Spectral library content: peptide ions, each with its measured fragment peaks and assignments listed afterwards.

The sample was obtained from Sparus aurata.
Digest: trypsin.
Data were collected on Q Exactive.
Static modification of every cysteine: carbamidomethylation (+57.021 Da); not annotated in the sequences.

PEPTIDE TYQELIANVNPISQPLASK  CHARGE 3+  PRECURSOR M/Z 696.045
147.112 418 <y1>
157.132 99
159.075 103
159.091 185
167.080 84
169.060 134
171.112 143
173.127 188
175.118 254
183.112 90
183.148 401
185.091 78
185.163 92
186.086 266
186.122 99
187.106 233
187.143 185
197.127 99
198.086 168
199.070 93
199.179 148
200.138 80
201.122 172 <y4-NH3^2+>
211.143 279
213.086 101
214.117 151
215.101 425
215.138 238
216.097 130
219.148 111
226.117 115
227.174 85
228.133 80
234.143 134 <y2>
237.122 999 <a2>
240.096 94
240.133 87
243.132 198
244.091 311
247.142 78
251.101 87
251.148 162
258.107 234
265.117 245 <b2>
282.179 93 <int PLA>
285.154 90 <int ANV>
292.127 95
294.180 117
305.180 161 <y3>
311.169 331 <int VNP>
314.169 401
315.201 89
329.180 110 <int ISQ>
333.187 132
339.165 83
353.180 110 <int QEL-H2O>
371.189 239 <int QEL>
372.222 100
393.174 134 <b3>
398.238 82 <int IANV>
426.232 98 <int PISQ>
461.235 221
470.774 253 <y9^2+>
515.316 764 <y5>
517.259 181
522.217 219 <b4>
531.323 96
574.321 83
592.265 291
603.306 92
635.298 178 <b5>
643.270 119
646.347 96
658.345 92
680.322 84
703.373 182
707.290 384
716.388 93
717.386 109
730.407 563 <y7>
737.345 98
748.381 163 <b6>
793.404 106
801.339 185
809.447 91
815.458 92
819.422 99 <b7>
820.372 699
843.489 145 <y8>
850.439 119
891.474 111
906.489 127
933.458 493 <b8>
940.540 961 <y9>
1033.538 87
1054.584 235 <y10>
1080.523 433
1124.585 96
1125.583 119
1179.594 114
Certainty: very high

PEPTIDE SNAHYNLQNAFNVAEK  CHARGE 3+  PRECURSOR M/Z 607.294
129.065 162
129.102 592 <y1-H2O>
130.086 328 <y1-NH3>
131.117 103
136.075 517 <Imm-Y>
147.112 523 <y1>
157.133 103
158.091 161
159.075 93
167.080 98
169.132 97
170.091 98
173.127 96
175.118 188
185.091 101
185.164 452
186.086 129
186.123 173
197.127 293
199.179 136
200.138 126
201.122 180
202.081 205 <b2>
212.102 444
213.158 137
214.117 155
215.138 349
225.041 114
225.122 136
226.081 153
228.133 200
239.093 160
240.133 106
242.149 235
243.107 101
243.132 144
258.107 171
258.143 214 <y2-H2O>
262.117 225
267.115 98
276.154 246 <y2>
285.154 110 <int NVA>
311.169 167
333.153 169 <int NAF>
333.192 112
347.190 483 <y3>
353.180 177
359.190 172
361.186 125 <int FNV>
371.191 101
378.175 231
382.180 164 <a4>
386.688 642
400.686 188 <b7^2+>
404.226 115
410.176 303 <b4>
411.209 158
432.221 103 <int AFNV>
446.259 254 <y4>
447.195 124 <int NAFN>
462.236 105
463.229 129
482.224 119
499.786 132
500.288 395
500.790 510
513.221 106 <b9-NH3^2+>
517.306 177
518.189 135
545.244 124 <a5>
560.300 476 <y5>
573.238 263 <b5>
574.315 108
575.318 152
642.258 117
659.283 107 <a6>
670.255 183 <b6-NH3>
687.280 999 <b6>
688.401 171
689.405 184
707.368 733 <y6>
747.393 194
772.372 112 <a7>
778.404 371 <y7>
783.335 120 <b7-NH3>
787.470 121
788.474 186
800.364 561 <b7>
817.397 176
818.436 180
821.410 579
875.420 135 <y8-NH3>
892.446 682 <y8>
902.514 159
928.422 182 <b8>
984.474 260
998.568 96
999.567 316
1000.572 403
1003.477 109 <y9-NH3>
Certainty: very high